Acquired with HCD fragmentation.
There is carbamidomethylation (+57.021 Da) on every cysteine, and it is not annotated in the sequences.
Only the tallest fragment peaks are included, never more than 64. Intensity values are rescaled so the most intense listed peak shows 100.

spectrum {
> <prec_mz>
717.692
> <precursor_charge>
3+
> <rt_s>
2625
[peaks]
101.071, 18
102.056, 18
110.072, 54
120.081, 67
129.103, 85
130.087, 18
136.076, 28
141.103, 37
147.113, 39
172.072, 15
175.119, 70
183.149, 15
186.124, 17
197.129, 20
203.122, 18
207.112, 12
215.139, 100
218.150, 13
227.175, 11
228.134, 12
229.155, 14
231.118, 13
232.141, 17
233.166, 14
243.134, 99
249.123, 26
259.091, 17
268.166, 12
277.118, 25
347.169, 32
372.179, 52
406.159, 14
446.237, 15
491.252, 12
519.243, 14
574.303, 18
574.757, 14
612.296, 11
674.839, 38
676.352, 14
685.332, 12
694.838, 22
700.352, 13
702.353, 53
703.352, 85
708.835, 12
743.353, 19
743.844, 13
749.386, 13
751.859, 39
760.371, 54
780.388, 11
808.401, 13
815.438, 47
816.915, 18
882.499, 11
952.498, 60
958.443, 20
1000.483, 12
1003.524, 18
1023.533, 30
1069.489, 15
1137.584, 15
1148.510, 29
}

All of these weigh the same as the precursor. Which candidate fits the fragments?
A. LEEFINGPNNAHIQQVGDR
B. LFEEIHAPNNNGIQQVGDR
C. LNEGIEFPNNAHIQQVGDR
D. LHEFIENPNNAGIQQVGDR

Candidate A.

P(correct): 99%
Fragment assignments: y(1) (175.119); y(3) (347.169); y(4) (446.237); y(5) (574.303); y(6) (702.353); y(7) (815.438); y(8) (952.498); y(9) (1023.533); y(10) (1137.584); y(12)^2+ (674.839); y(13)^2+ (703.352); y(14)^2+ (760.371); y(15)^2+ (816.915); b(2) (243.134); b(3) (372.179); b(4) (519.243); y(6)-NH3 (685.332); y(13)-NH3^2+ (694.838); y(14)-NH3^2+ (751.859); y(15)-NH3^2+ (808.401); b(14)-H2O^2+ (780.388); a(2) (215.139); a(4) (491.252); internal NG (172.072); internal IN (228.134); internal EF-CO (249.123); internal EE (259.091); internal EF (277.118); internal EEF (406.159); imm Q (101.071); imm E (102.056); imm H (110.072); imm F (120.081)